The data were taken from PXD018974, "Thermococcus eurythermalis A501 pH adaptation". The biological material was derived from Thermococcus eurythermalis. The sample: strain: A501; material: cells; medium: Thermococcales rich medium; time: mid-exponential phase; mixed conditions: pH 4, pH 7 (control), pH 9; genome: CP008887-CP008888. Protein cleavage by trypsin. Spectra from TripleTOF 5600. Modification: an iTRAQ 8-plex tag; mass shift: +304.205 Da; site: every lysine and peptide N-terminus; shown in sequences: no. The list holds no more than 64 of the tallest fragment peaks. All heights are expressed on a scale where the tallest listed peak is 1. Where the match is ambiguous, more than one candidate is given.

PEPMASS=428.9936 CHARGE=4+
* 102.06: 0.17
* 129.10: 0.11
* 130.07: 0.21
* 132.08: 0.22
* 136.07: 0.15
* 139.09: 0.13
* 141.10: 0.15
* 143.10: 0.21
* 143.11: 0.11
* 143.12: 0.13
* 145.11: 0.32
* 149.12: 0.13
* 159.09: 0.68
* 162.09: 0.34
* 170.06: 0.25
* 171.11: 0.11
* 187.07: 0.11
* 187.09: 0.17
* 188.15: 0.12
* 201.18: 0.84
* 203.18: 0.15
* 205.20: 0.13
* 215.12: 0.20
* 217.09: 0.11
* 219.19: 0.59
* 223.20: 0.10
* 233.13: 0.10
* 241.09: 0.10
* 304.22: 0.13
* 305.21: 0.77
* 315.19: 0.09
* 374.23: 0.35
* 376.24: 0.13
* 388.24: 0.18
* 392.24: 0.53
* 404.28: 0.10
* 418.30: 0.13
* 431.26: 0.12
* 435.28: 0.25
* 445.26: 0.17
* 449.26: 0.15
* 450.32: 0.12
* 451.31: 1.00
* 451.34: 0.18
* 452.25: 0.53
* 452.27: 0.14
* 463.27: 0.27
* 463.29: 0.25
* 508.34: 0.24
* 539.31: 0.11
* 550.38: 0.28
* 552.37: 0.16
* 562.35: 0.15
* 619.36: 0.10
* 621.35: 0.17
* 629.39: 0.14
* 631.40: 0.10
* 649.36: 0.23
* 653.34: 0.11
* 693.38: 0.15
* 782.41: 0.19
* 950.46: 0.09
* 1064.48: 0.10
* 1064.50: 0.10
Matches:
1) M(+15.99)IAGLEEPTK (0.99)
Modifications: oxidation on M1; Calculated monoisotopic mass: 1711.9640 Da; Share of listed intensity explained: 23%; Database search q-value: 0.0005; Taxon: Thermococcus eurythermalis; Stretches of unproven order: I2-A3, L5-P8
Matched peaks:
  451.31 y_1
  552.37 y_2
  539.31 y_7++
  452.25 b_1
  693.38 b_4
  631.40 y_3-H2O
  445.26 y_5-H2O++
  629.39 b_4-CH4SO
  102.06 imm(E)
  305.21 whole tag